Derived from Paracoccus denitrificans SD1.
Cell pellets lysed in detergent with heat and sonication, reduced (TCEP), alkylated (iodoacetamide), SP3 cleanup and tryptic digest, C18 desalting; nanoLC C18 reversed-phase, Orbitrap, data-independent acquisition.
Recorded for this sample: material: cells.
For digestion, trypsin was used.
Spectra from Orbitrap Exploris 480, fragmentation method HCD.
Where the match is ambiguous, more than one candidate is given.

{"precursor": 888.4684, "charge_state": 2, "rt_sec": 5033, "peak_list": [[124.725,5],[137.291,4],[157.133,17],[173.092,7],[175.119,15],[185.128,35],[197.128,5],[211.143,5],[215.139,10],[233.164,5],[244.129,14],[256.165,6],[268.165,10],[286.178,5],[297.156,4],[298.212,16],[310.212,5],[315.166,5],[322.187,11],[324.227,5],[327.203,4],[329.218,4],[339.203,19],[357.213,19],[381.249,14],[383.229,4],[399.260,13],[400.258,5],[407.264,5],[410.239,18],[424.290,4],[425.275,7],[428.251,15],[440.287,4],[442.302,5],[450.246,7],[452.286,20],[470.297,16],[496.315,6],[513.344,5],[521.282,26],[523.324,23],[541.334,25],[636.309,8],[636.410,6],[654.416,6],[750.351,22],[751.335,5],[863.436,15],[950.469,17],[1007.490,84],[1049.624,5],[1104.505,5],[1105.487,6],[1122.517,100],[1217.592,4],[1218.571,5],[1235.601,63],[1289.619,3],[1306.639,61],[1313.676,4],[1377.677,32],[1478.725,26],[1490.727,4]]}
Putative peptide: ALLTAALDGSLNDAQFR (near certain, 99%)
Monoisotopic mass: 1774.9214 Da
Precursor error: +0.5 ppm
Bonds covered: 15 of 16
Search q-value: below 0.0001
Source protein: Phosphoenolpyruvate carboxykinase (ATP) (pckA, A1B5Z2)
Location: 451-467
Protein's organism: Paracoccus denitrificans
Fragment assignments: 175.119 y1, 322.187 y2, 450.246 y3, 521.282 y4, 636.309 y5, 750.351 y6, 863.436 y7, 950.469 y8, 1007.490 y9, 1122.517 y10, 1235.601 y11, 1306.639 y12, 1377.677 y13, 1478.725 y14, 185.128 b2, 298.212 b3, 399.260 b4, 470.297 b5, 541.334 b6, 654.416 b7, 1104.505 y10-H2O, 1105.487 y10-NH3, 1217.592 y11-H2O, 1218.571 y11-NH3, 1289.619 y12-NH3, 381.249 b4-H2O, 452.286 b5-H2O, 523.324 b6-H2O, 636.410 b7-H2O, 157.133 a2, 442.302 a5, 173.092 internal TA, 197.128 internal LT-H2O, 215.139 internal LT, 244.129 internal TAA, 256.165 internal AAL, 268.165 internal LTA-H2O, 286.178 internal LTA, 297.156 internal SLN-H2O, 315.166 internal SLN, 357.213 internal LTAA